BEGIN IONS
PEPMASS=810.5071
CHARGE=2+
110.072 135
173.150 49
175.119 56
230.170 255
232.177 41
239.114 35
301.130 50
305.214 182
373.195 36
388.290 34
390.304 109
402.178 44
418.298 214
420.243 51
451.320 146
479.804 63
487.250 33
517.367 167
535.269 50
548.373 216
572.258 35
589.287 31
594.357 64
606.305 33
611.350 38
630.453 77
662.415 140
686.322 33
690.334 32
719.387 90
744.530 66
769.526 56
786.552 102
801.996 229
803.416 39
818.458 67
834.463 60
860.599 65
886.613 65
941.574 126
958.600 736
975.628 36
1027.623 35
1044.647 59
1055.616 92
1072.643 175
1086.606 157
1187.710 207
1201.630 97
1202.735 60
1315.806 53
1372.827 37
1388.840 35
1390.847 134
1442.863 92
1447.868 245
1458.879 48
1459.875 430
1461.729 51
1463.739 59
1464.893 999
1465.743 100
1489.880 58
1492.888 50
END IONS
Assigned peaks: intact tag at 305.214 | a1 at 390.304 | b1 at 418.298 | y1 at 451.320 | b6^2 at 479.804 | b2 at 517.367 | y2 at 548.373 | b3 at 630.453 | y3 at 662.415 | b4-17 at 769.526 | b4 at 786.552 | p-17^2 at 801.996 | y5 at 834.463 | b6-17 at 941.574 | b6 at 958.600 | a7 at 1044.647 | b7-17 at 1055.616 | b7 at 1072.643
Peptide: (tmtpro)-IVLRGDNPK(tmtpro) (very high, 99%)
Modifications: a TMTpro tag on the N-terminus and a TMTpro tag on K9; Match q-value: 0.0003; Precursor neutral mass: 1619.000 Da; Residues the ladder does not order: G5-D6

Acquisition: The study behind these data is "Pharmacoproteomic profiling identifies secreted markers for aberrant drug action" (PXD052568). This one is from Homo sapiens. Conditions of this sample: strain: HepaRG. Proteolytic enzyme: trypsin.